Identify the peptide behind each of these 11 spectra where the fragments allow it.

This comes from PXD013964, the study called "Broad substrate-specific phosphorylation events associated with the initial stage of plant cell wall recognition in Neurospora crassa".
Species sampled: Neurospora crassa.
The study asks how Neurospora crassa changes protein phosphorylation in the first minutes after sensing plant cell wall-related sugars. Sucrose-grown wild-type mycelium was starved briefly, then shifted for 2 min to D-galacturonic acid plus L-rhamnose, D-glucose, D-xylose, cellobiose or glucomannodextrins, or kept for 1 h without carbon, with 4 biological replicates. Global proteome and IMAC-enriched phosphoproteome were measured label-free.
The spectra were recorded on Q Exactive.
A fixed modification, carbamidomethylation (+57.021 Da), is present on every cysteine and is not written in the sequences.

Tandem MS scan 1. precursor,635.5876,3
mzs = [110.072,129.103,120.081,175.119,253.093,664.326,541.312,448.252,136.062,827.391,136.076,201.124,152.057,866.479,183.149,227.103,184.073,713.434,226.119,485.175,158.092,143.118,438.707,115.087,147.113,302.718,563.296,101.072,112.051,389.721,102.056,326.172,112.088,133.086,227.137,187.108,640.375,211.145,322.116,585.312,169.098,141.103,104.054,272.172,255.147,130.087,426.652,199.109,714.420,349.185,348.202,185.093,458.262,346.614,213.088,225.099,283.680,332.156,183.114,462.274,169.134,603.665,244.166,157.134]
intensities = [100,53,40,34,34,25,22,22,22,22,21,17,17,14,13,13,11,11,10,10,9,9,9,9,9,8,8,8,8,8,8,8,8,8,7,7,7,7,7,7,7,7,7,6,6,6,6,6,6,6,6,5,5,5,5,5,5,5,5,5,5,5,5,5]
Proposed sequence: HDS[+79.9663]YHDDKYTDVSSR
Estimated confidence: 98%
Peak annotations:
ion	m/z
imm. H	110.07
imm. R-NH3	112.09
imm. Y	136.08
y1-NH3+	158.09
y1+	175.12
a2+	225.10
b2+	253.09
b3-H3PO4+	322.12
y3-NH3+	332.16
y3+	349.19
b7-H3PO4++	426.65
y4+	448.25
b4-H3PO4+	485.18
y6+	664.33
y7+	827.39

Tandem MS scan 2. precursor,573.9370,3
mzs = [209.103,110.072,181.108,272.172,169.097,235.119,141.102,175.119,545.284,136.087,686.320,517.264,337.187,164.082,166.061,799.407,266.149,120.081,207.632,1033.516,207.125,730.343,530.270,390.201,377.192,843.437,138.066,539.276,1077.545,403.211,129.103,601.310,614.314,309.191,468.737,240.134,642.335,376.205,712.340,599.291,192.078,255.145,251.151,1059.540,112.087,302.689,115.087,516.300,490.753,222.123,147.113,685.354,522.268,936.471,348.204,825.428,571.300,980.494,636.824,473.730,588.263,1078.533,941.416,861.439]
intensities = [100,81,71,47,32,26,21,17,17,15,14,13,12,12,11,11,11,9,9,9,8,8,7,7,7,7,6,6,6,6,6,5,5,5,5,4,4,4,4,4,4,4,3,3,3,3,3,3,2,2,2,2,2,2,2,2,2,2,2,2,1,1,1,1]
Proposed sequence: HAPAPAPHLSSNTS[+79.9663]PR
Estimated confidence: 60%
Other contenders: HAPAPAPHLS[+79.9663]SNTSPR - 20%; HAPAPAPHLSS[+79.9663]NTSPR - 15%
Same sequence; the site is what is uncertain.
Peak annotations for the leading candidate:
ion	m/z
imm. H	110.07
imm. R-NH3	112.09
internal AP-CO	141.10
internal AP	169.10
y1+	175.12
a2+	181.11
internal PH-CO	207.13
b2+	209.10
internal PH	235.12
internal APA	240.13
internal HL	251.15
y2-NH3+	255.15
internal PAP	266.15
y2+	272.17
internal APAP	337.19
internal PHL	348.20
b4+	377.19
b8++	390.20
internal PAPH	403.21
y9-H3PO4++	490.75
internal PAPHL	516.30
internal PHLSS	522.27
y10-H3PO4++	539.28
b6+	545.28
internal PAPAPH	571.30
y10++	588.26
b7+	642.34
y7-H3PO4+	730.34
y8-H3PO4+	843.44
y8+	941.42
y9-H3PO4+	980.49
y10-H3PO4+	1077.55
y10-H3PO4+ M+1	1078.53

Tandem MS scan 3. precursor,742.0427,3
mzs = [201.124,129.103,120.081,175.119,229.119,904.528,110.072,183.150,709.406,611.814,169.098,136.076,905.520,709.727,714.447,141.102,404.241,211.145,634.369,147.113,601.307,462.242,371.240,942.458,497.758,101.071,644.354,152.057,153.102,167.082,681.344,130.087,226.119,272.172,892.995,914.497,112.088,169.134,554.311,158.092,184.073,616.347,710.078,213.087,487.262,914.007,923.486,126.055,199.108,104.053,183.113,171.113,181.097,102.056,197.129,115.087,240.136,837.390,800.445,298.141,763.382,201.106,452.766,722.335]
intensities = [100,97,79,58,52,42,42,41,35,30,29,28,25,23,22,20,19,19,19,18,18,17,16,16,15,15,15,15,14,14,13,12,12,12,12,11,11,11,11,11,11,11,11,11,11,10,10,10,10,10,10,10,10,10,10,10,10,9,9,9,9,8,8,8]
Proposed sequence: unidentified

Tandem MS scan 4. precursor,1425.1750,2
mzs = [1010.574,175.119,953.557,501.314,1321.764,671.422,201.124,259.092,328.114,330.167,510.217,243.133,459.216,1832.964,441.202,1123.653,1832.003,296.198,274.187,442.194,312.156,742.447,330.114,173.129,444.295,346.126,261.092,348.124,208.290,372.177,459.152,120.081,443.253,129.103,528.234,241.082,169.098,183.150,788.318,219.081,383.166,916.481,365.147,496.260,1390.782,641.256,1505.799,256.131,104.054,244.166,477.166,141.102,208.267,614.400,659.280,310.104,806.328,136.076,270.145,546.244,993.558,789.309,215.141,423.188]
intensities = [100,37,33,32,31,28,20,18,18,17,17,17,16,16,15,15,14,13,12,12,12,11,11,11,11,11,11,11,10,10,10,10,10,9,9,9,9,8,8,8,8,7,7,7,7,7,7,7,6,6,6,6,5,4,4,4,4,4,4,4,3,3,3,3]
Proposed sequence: unidentified

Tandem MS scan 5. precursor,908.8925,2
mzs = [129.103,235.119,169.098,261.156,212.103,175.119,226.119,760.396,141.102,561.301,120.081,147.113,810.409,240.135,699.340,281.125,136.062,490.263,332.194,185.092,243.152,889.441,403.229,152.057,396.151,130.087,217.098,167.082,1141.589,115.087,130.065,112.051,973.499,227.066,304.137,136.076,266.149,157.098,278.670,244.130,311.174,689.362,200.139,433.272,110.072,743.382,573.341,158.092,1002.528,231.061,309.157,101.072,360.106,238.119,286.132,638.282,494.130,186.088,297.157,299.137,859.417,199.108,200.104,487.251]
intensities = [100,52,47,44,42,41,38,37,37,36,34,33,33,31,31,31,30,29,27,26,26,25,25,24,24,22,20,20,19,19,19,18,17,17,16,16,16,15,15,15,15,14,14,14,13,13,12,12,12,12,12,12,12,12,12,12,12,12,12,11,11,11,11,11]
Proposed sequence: FSSPNS[+79.9663]DLEAQASAANK
Estimated confidence: 60%
Other contenders: FSS[+79.9663]PNSDLEAQASAANK - 35%; FS[+79.9663]SPNSDLEAQASAANK - 5%
Same sequence; the site is what is uncertain.
Peak annotations for the leading candidate:
ion	m/z
imm. Q	101.07
imm. F	120.08
y1-H2O+	129.10
y1-NH3+	130.09
y1+	147.11
b2-H2O+	217.10
y2-NH3+	244.13
y2+	261.16
internal SPN-H2O	281.13
internal SPN	299.14
y3+	332.19
y4+	403.23
y5+	490.26
internal PNS[+79.9663]D	494.13
y6+	561.30
y7+	689.36
y14-H3PO4++	699.34
y8+	760.40
y9+	889.44
y10+	1002.53

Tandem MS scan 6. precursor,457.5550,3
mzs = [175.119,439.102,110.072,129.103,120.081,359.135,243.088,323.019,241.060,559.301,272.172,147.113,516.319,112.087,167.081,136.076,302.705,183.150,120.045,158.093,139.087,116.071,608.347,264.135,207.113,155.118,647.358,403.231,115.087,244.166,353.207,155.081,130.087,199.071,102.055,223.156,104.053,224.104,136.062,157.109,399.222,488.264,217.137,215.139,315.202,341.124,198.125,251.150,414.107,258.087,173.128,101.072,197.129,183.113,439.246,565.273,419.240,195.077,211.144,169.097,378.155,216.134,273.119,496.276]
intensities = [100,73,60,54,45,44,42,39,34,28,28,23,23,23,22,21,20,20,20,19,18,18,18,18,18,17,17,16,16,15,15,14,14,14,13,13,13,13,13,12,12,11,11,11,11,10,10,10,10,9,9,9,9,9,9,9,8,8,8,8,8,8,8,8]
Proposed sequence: KSS[+79.9663]QNVMIIDR
Estimated confidence: 85%
Other contenders: KS[+79.9663]SQNVMIIDR - 15%
Same sequence; the site is what is uncertain.
Peak annotations for the leading candidate:
ion	m/z
imm. Q	101.07
imm. M	104.05
imm. R-NH3	112.09
y1-H2O+	157.11
y1-NH3+	158.09
y1+	175.12
b2-H2O+	198.13
b4-H3PO4++	207.11
b2+	216.13
b5-H3PO4++	264.14
y2-NH3+	273.12
y3+	403.23
y4+	516.32
y5+	647.36

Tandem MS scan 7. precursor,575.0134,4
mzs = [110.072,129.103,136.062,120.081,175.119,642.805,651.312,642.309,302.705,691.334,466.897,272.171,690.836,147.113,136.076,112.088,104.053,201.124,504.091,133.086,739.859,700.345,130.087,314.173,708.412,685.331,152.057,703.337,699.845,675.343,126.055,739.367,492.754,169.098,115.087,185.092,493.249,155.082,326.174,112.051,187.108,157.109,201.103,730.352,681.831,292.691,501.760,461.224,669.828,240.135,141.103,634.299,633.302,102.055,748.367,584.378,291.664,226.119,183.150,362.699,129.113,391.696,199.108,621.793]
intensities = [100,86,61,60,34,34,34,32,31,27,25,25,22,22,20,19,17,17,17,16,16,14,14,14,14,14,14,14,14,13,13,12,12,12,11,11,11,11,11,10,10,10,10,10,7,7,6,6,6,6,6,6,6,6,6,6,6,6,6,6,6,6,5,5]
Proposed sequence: unidentified

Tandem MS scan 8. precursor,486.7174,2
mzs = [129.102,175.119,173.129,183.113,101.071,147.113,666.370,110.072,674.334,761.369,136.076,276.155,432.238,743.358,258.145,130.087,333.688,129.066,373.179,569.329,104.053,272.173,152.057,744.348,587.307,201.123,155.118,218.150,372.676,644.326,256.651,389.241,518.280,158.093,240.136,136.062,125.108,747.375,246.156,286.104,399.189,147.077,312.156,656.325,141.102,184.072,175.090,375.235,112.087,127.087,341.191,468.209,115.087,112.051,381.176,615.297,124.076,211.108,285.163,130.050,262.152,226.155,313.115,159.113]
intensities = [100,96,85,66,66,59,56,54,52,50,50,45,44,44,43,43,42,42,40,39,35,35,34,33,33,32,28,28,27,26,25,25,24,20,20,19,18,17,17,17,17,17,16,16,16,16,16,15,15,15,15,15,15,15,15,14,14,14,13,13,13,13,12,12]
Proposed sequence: LSSS[+79.9663]EIEK
Estimated confidence: 65%
Other contenders: LSS[+79.9663]SEIEK - 30%
Same sequence; the site is what is uncertain.
Peak annotations for the leading candidate:
ion	m/z
y1-H2O+	129.10
y1-NH3+	130.09
y1+	147.11
a2+	173.13
b2-H2O+	183.11
b2+	201.12
y2-H2O+	258.15
y2+	276.16
y3+	389.24
y4+	518.28
y5-H3PO4+	587.31
y6-H3PO4+	674.33
y7-H3PO4+	761.37

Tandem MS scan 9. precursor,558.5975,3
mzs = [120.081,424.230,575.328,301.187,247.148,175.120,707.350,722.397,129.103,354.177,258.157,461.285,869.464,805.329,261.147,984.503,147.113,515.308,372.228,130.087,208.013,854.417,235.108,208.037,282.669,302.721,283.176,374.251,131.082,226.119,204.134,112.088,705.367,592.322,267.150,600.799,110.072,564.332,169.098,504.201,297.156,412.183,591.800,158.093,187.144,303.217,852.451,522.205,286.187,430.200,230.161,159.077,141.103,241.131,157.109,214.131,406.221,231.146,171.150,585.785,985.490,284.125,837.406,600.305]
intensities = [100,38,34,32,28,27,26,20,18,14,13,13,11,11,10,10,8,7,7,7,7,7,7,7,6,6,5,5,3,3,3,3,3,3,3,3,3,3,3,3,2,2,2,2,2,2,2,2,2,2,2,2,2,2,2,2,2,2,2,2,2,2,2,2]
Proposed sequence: RTPS[+79.9663]PADFFNSAKR
Estimated confidence: 95%
Peak annotations:
ion	m/z
imm. R-NH3	112.09
imm. F	120.08
internal SA-CO	131.08
internal PA-CO	141.10
y1-H2O+	157.11
y1-NH3+	158.09
internal SA	159.08
internal PA	169.10
y1+	175.12
a2+	230.16
y4++	231.15
b2-NH3+	241.13
b2+	258.16
b5-H3PO4++	261.15
internal PAD	284.13
y2-NH3+	286.19
y2+	303.22
b7-H3PO4++	354.18
y3+	374.25
b4-H3PO4+	424.23
y4+	461.29
b4-H2O+	504.20
b4+	522.21
y5+	575.33
b6-H3PO4+	592.32
y6-NH3+	705.37
b7-H3PO4+	707.35
y6+	722.40
b7+	805.33
parent++	837.41
b8-H3PO4+	854.42
y7+	869.46
y8+	984.50
y8+ M+1	985.49

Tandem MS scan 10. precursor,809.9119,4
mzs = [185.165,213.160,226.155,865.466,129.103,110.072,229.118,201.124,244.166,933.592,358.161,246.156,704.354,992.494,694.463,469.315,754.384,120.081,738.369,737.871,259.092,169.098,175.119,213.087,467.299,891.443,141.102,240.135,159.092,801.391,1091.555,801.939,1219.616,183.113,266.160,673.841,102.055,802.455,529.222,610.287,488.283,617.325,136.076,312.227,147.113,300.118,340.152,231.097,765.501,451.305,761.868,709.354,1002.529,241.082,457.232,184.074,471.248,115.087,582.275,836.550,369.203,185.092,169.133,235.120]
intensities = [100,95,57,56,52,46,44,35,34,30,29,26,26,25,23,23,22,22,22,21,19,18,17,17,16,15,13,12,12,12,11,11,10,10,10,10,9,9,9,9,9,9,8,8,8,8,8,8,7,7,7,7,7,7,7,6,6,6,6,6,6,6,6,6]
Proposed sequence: unidentified

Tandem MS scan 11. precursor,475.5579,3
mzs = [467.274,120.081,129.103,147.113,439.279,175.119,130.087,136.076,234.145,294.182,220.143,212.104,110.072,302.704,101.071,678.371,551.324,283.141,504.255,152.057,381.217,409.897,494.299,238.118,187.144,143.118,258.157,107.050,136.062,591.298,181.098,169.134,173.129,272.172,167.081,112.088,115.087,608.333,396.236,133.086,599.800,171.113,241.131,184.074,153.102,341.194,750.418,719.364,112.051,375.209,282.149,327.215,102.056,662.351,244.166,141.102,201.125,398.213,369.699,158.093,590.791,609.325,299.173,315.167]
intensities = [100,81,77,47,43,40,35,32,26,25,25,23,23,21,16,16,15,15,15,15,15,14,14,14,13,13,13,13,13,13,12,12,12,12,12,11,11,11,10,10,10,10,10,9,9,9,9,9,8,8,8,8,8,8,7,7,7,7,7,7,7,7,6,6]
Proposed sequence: TRT[+79.9663]YSQNSLFK
Estimated confidence: 55%
Other contenders: TRTYS[+79.9663]QNSLFK - 40%
Same sequence; the site is what is uncertain.
Peak annotations for the leading candidate:
ion	m/z
imm. Q	101.07
imm. R-NH3	112.09
imm. F	120.08
y1-H2O+	129.10
y1-NH3+	130.09
imm. Y	136.08
y1+	147.11
b2-NH3+	241.13
b2+	258.16
y2+	294.18
internal NSL	315.17
b3-H3PO4+	341.19
y4+	494.30
b4-H3PO4+	504.26
b10-H3PO4++	590.79
b5-H3PO4+	591.30